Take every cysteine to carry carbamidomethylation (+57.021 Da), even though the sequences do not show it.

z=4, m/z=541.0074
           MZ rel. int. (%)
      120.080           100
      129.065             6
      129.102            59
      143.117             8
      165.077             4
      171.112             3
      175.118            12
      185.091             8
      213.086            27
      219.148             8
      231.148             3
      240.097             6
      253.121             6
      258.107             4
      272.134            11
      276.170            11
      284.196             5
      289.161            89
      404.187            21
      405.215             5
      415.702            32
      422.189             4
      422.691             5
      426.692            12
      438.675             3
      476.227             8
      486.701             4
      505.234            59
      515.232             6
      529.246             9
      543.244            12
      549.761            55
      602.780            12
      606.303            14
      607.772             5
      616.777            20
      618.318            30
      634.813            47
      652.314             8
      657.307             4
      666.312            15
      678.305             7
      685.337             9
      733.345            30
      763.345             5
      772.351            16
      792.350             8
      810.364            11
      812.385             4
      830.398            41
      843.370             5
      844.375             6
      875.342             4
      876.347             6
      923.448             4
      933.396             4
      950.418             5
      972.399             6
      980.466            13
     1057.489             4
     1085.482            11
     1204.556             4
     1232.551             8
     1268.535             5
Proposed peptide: unknown
Neutral mass: 2160.000 Da

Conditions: Biological source: Nitrososphaera viennensis EN76. The peptides come from proteins digested with trypsin. Spectra from Q Exactive HF, fragmentation method HCD.